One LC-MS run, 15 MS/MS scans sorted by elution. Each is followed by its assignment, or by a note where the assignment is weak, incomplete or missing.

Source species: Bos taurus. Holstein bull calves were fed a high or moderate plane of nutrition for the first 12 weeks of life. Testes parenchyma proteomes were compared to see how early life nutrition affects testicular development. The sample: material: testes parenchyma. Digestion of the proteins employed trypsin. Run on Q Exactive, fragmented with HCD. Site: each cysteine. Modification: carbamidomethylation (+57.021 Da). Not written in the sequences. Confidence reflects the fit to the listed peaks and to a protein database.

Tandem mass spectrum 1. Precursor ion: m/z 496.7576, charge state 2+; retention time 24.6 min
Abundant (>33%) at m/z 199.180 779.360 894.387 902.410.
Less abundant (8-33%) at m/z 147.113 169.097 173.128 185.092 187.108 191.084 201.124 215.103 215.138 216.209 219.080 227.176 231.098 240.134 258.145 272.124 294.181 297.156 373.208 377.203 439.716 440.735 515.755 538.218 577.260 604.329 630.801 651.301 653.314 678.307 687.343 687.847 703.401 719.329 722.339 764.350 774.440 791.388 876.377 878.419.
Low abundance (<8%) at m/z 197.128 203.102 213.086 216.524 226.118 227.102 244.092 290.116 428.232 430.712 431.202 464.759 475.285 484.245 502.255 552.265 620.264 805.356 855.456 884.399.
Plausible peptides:
#1 M[Oxidation]AAVESQLK (prob. 0.75)
Annotation: {"147.113": "y1", "774.440": "y7", "703.401": "y6", "219.080": "b2", "191.084": "a2", "604.329": "y5", "226.118": "b3-64", "464.759": "prec-64^2+", "290.116": "b3", "475.285": "y4"}

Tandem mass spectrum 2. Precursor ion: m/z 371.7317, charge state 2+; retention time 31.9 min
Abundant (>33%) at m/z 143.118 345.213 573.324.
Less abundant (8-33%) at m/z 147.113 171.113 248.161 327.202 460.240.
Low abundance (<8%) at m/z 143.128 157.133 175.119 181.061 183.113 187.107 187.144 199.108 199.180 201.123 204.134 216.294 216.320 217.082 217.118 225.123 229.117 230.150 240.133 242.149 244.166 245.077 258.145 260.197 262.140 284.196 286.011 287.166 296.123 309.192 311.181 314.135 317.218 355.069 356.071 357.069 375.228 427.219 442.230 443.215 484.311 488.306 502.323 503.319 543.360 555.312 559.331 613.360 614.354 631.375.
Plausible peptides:
#1 [Acetyl]-VGRAGIK (prob. 0.90)
Calculated monoisotopic mass: 741.4497 Da
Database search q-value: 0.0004
Source protein: Endophilin-A2 (SH3GL1, A0AAA9SPX8)
Protein positions: 1-7
Annotation: {"171.113": "a2", "147.113": "y1", "199.108": "b2", "317.218": "y3", "260.197": "y2"}

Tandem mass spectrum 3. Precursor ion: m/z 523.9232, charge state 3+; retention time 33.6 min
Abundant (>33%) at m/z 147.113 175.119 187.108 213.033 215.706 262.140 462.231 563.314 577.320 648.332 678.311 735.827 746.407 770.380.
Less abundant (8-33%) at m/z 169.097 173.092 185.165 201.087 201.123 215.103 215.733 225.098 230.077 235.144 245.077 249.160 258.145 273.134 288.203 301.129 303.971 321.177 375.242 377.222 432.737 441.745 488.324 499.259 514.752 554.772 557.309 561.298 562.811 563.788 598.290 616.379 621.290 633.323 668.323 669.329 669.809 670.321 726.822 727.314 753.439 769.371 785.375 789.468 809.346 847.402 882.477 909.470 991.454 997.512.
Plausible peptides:
#1 ALHEGEGDLSVSAER (prob. 0.90)
Calculated monoisotopic mass: 1568.7431 Da
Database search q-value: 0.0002
Source protein: Cysteine--tRNA ligase, cytoplasmic (CARS1, A0AAF6DLF4)
Protein positions: 391-405
Annotation: {"462.231": "y4", "648.332": "y6", "175.119": "y1", "809.346": "b8", "561.298": "y5", "554.772": "b11^2+", "991.454": "b10-18", "598.290": "b12^2+", "785.375": "prec^2+"}

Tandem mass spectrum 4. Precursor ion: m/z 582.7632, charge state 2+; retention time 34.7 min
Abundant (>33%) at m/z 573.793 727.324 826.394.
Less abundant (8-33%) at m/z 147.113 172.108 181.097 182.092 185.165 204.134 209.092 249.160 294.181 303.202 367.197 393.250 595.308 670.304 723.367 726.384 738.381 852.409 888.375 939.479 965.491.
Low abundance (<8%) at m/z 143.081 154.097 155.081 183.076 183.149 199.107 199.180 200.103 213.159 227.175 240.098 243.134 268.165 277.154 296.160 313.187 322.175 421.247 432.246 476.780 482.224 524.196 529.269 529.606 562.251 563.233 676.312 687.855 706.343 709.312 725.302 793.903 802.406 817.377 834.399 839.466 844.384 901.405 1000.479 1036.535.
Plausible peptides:
#1 IYYYNADDK (prob. 0.90)
Calculated monoisotopic mass: 1163.5135 Da
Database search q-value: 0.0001
Source protein: Pre-mRNA-processing factor 40 homolog B (PRPF40B, E1B703)
Protein positions: 160-168
Annotation: {"147.113": "y1", "888.375": "y7", "249.160": "a2", "725.302": "y6", "277.154": "b2", "562.251": "y5"}
Probably co-isolated: QALEQYEGVK, 2+, precursor 582.80. Ions: b2 200.103, y3 303.202, b3 313.187, y4 432.246, y5 595.308, y6 723.367, y7 852.409, y8 965.491, y9 1036.535

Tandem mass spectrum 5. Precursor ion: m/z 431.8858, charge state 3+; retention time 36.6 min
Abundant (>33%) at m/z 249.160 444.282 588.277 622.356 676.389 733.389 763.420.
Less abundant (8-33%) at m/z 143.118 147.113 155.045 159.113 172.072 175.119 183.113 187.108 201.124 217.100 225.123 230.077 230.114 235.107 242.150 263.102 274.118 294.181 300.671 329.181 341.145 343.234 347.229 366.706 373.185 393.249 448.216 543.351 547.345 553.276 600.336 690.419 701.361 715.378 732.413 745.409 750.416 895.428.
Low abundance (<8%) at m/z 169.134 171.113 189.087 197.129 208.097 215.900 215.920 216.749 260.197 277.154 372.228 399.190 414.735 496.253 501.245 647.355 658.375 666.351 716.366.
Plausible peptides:
#1 EVGIGGDLGPHDK (prob. 0.90)
Calculated monoisotopic mass: 1292.6361 Da
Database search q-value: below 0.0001
Source protein: Regulatory factor X5 (RFX5, E1BGG6)
Protein positions: 473-485
Annotation: {"147.113": "y1", "201.124": "a2", "448.216": "y9^2+", "553.276": "y5", "895.428": "y9", "666.351": "y6", "496.253": "y4"}
Probably co-isolated: VSESLSLK, 2+, precursor 431.75. Ions: b2 187.108, y2 260.197, y3 347.229, y5 547.345, y6 676.389, y7 763.420

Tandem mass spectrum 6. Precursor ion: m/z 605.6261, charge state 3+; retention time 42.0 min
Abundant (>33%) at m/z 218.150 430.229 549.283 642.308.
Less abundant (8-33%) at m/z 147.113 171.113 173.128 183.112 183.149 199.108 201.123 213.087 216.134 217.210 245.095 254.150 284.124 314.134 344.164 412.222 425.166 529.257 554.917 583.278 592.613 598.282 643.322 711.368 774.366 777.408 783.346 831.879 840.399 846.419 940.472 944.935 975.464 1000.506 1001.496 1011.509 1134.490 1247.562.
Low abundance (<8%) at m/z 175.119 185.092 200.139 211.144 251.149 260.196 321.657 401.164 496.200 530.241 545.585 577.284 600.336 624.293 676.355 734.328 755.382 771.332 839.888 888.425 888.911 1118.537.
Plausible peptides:
#1 KPENELEEDDQEVLK (prob. 0.90)
Calculated monoisotopic mass: 1813.8582 Da
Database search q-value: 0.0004
Source protein: Origin recognition complex subunit 2 (ORC2, A6QNM3)
Protein positions: 53-67
Annotation: {"147.113": "y1", "598.282": "b5", "840.399": "b7", "711.368": "b6", "846.419": "y7", "975.464": "y8", "260.196": "y2"}

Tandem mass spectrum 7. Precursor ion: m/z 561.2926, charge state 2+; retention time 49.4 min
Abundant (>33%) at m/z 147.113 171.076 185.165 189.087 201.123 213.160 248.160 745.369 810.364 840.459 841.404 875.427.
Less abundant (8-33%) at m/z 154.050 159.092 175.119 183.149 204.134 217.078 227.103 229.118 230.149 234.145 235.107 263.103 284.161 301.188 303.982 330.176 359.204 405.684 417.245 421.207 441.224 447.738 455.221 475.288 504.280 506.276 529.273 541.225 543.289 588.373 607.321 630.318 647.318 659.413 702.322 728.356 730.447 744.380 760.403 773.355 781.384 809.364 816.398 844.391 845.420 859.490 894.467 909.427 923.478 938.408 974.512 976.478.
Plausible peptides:
#1 FDEAAISIQK (prob. 0.90)
Calculated monoisotopic mass: 1120.5764 Da
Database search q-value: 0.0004
Source protein: Gamma-soluble NSF attachment protein (NAPG, P81127)
Protein positions: 170-179
Annotation: {"147.113": "y1", "263.103": "b2", "235.107": "a2", "475.288": "y4", "859.490": "y8", "659.413": "y6", "588.373": "y5", "730.447": "y7", "974.512": "y9"}
Probably co-isolated: DLLFRDDTK, 2+, precursor 561.79. Ions: b2 229.118, y2 248.160, b6 760.403, y6 781.384, b7 875.427, y7 894.467, b8 976.478

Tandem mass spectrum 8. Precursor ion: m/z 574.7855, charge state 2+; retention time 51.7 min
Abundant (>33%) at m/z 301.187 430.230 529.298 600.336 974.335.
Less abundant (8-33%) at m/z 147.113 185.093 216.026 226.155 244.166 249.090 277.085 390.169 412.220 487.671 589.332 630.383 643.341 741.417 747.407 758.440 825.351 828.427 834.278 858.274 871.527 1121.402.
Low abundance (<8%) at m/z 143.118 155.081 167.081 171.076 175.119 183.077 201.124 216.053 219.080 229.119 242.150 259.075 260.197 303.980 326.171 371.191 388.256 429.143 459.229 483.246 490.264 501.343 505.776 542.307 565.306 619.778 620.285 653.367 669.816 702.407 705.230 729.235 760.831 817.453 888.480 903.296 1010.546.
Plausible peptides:
#1 EMADIVEVSR (prob. 0.90)
Calculated monoisotopic mass: 1147.5543 Da
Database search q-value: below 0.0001
Source protein: Cingulin like 1 (CGNL1, G5E5V6)
Protein positions: 947-956
Annotation: {"589.332": "y5", "888.480": "y8", "817.453": "y7", "490.264": "y4", "702.407": "y6", "429.143": "b4-18", "175.119": "y1"}
Probably co-isolated: M[Oxidation]ELQEIQLK, 2+, precursor 574.31. Ions: y1 147.113, y2 260.197, b2 277.085, y3 388.256, b3 390.169, y4 501.343, y5 630.383, y6 758.440, y7 871.527

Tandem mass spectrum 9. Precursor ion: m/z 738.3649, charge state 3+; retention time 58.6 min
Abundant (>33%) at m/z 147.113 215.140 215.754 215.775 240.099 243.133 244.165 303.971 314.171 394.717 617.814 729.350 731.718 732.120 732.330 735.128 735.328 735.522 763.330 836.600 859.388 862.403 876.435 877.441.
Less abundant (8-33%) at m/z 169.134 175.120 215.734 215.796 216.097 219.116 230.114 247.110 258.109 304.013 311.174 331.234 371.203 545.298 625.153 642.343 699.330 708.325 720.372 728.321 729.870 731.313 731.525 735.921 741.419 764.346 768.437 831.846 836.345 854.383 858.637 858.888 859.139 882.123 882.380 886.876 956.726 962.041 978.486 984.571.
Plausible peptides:
#1 LEALSQVGPVNENVM[Oxidation]EENPK (prob. 0.90)
Calculated monoisotopic mass: 2212.0682 Da
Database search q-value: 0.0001
Source protein: Zinc finger protein 638 (ZNF638, A0AAA9TB71)
Protein positions: 1955-1974
Annotation: {"147.113": "y1", "314.171": "b3", "763.330": "y6", "243.133": "b2", "244.165": "y2", "215.140": "a2", "862.403": "y7", "642.343": "b6", "728.321": "y13-17^2+", "741.419": "b7", "708.325": "y12^2+", "699.330": "y12-18^2+"}

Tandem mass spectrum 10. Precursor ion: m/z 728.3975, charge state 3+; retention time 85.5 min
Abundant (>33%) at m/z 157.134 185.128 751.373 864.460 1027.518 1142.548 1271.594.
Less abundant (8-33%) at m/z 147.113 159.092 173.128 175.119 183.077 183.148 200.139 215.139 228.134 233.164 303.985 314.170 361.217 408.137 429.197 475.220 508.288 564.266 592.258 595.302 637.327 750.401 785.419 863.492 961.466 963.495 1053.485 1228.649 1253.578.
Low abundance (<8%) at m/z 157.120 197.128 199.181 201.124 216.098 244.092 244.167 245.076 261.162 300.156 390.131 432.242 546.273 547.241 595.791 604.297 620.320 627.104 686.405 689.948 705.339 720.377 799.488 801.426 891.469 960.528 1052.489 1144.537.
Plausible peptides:
#1 AQEALHQLSQTLILM[Oxidation]ETIK (prob. 0.90)
Calculated monoisotopic mass: 2182.1668 Da
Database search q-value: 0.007
Source protein: Perilipin (PLIN3, Q3SX32)
Protein positions: 269-287
Annotation: {"637.327": "y5", "863.492": "y7", "961.466": "b9-17", "750.401": "y6", "595.302": "b11-18^2+", "183.077": "b2-17", "147.113": "y1", "799.488": "y7-64", "891.469": "b8", "432.242": "y7^2+", "686.405": "y6-64", "604.297": "b11^2+", "595.791": "b11-17^2+"}

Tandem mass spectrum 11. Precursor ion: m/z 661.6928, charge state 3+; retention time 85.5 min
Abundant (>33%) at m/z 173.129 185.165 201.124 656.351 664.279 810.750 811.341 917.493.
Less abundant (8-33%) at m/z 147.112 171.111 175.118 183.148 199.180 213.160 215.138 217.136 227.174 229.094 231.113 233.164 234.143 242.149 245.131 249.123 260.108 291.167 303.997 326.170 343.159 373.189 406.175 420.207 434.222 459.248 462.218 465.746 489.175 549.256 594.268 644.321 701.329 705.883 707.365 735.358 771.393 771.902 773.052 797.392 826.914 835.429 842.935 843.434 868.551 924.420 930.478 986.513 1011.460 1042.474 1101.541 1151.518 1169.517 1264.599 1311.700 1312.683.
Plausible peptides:
#1 SLLQMVPLDEGASERPLK (prob. 0.90)
Calculated monoisotopic mass: 1982.0507 Da
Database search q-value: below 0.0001
Source protein: phosphoinositide 5-phosphatase (OCRL, A0AAA9U0Y4)
Protein positions: 708-725
Annotation: {"656.351": "y12^2+", "173.129": "a2", "201.124": "b2", "1311.700": "y12", "771.902": "y14^2+ isotope", "705.883": "y13^2+", "147.112": "y1", "771.393": "y14^2+", "373.189": "int(LQM)", "986.513": "y9", "826.914": "y15-17^2+", "835.429": "y15^2+", "1101.541": "y10", "326.170": "int(PLD)"}

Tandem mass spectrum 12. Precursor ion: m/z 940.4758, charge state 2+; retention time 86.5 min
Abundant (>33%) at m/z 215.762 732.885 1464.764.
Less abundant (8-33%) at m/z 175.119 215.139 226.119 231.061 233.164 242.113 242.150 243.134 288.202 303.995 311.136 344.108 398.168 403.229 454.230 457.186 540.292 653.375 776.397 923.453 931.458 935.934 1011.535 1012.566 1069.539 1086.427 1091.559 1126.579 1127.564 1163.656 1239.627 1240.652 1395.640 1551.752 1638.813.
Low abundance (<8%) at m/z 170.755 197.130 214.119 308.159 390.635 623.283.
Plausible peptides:
#1 [Acetyl]-AQSSPQLDMQVLHDLR (prob. 0.90)
Calculated monoisotopic mass: 1878.9258 Da
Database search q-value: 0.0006
Annotation: {"1464.764": "y12", "732.885": "y12^2+", "288.202": "y2", "398.168": "b4-18", "311.136": "b3-18", "1638.813": "y14", "653.375": "y5", "1126.579": "y9", "242.113": "b2", "454.230": "int(PQLD)", "242.150": "int(QL)", "540.292": "y4", "226.119": "int(PQ)", "776.397": "y13^2+", "403.229": "y3", "1011.535": "y8", "1239.627": "y10", "175.119": "y1", "931.458": "prec-18^2+", "214.119": "a2", "623.283": "b6-18"}

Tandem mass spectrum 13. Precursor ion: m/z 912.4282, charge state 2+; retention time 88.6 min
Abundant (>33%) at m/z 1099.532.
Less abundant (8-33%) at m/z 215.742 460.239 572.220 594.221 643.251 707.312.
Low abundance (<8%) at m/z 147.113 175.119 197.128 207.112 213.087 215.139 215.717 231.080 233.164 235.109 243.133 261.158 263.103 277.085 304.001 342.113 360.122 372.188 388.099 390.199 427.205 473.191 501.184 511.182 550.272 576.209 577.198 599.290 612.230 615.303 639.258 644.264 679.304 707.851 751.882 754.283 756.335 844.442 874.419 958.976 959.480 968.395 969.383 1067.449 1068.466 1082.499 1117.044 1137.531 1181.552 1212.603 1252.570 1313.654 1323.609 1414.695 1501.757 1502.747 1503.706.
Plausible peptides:
#1 SFEM[Oxidation]TIPQFQNFYR (prob. 0.99)
Calculated monoisotopic mass: 1822.8349 Da
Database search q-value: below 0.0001
Annotation: {"1099.532": "y8", "594.221": "b5-18", "707.312": "b6-18", "235.109": "b2", "215.139": "int(TI)", "1313.654": "y10", "277.085": "int(EM[Oxidation])", "1212.603": "y9", "1082.499": "y8-17", "207.112": "a2", "550.272": "y8^2+", "511.182": "b4", "612.230": "b5", "599.290": "y4", "874.419": "y6", "175.119": "y1", "197.128": "int(TI-18)"}

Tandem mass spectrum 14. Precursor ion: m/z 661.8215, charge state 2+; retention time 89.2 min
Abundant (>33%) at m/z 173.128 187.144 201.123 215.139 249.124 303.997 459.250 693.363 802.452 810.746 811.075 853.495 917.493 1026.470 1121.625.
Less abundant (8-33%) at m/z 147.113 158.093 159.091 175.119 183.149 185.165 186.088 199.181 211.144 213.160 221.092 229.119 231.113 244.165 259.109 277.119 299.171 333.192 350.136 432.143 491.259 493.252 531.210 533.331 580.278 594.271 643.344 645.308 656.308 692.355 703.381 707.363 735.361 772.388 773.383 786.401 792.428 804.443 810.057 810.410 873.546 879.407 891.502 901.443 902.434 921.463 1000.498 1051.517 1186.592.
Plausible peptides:
#1 [Acetyl]-MEEVVITGMSGK (prob. 0.90)
Calculated monoisotopic mass: 1321.6258 Da
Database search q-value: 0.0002
Source protein: Fatty acid synthase (FASN, Q71SP7)
Protein positions: 1-12
Annotation: {"693.363": "y7", "792.428": "y8", "147.113": "y1", "432.143": "b3", "580.278": "y6", "901.443": "b8", "531.210": "b4", "891.502": "y9"}
Probably co-isolated: NALFCLDSAWK, 2+, precursor 662.82. Ions: b2 186.088, b3 299.171, y2 333.192, y4 491.259, y7 879.407, y8 1026.470

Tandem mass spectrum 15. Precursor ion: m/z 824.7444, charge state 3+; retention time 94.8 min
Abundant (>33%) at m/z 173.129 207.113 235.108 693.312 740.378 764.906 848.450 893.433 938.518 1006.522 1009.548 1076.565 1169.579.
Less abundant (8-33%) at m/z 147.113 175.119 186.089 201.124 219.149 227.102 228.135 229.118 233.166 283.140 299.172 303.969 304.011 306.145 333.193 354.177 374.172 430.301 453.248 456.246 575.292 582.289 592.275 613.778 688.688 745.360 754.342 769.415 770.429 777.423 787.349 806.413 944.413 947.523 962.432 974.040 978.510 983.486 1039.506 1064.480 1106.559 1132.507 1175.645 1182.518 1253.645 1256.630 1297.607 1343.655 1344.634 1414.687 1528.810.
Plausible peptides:
#1 NAIDDGCVVPGAGAVEVAM[Oxidation]AEALVK (prob. 0.90)
Calculated monoisotopic mass: 2471.2036 Da
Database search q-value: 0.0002
Source protein: T-complex protein 1 subunit zeta (CCT6A, Q3MHL7)
Protein positions: 400-424
Annotation: {"848.450": "y8", "764.906": "y16^2+", "1076.565": "y10", "147.113": "y1", "944.413": "b9", "354.177": "int(PGAGA)", "777.423": "y7", "228.135": "int(GAV)", "283.140": "int(PGAG)", "947.523": "y9", "1297.607": "b14", "1528.810": "y16", "299.172": "b3", "430.301": "y4", "453.248": "int(PGAGAV)", "1175.645": "y11", "186.089": "b2"}